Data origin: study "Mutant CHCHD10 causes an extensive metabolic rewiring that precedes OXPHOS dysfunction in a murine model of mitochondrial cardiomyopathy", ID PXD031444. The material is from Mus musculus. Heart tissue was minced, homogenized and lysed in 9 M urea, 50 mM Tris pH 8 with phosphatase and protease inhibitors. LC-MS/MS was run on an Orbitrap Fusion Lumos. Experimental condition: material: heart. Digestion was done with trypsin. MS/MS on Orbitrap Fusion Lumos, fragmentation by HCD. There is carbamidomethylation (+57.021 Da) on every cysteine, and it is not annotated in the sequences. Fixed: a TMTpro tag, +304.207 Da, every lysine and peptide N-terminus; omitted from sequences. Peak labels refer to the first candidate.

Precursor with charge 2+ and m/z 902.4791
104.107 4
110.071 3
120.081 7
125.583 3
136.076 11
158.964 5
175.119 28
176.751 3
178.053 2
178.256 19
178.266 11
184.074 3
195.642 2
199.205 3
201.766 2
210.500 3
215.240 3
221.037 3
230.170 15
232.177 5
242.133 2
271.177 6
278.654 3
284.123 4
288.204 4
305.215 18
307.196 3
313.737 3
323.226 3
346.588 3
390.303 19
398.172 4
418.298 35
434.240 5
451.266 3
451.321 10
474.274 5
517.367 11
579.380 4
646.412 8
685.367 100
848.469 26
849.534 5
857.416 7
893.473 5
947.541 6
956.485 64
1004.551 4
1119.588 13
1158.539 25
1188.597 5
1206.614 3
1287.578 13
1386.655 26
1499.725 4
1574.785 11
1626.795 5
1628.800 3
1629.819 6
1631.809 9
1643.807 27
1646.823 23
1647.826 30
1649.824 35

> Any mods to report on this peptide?
The answer is no.

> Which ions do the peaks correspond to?
175.119 is y1 +R | 288.204 is y2 +I | 451.266 is y3 +Y | 685.367 is y5 +SF | 857.416 is y7 +GD | 956.485 is y8 +V | 1158.539 is y10 +SD | 1287.578 is y11 +E | 1386.655 is y12 +V | 418.298 is b1 +I | 517.367 is b2 +V | 646.412 is b3 +E | 848.469 is b5 +SD | 947.541 is b6 +V | 1004.551 is b7 +G | 1119.588 is b8 +D | 1206.614 is b9 +S | 271.177 is y2-NH3 | 434.240 is y3-NH3 | 1188.597 is b9-H2O | 390.303 is a1 | 893.473 is parent-H2O 2+ | 398.172 is int. SFY | 120.081 is immonium F | 136.076 is immonium Y | 305.215 is cleaved tag

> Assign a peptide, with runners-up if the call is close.
1. IVESDVGDSFYIR, 0.99

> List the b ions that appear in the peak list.
b1, b2, b3, b5, b6, b7, b8 and b9.

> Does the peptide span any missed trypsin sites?
No, none.

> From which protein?
Tight junction protein 1 (Tjp1, P39447), residues 510 to 522.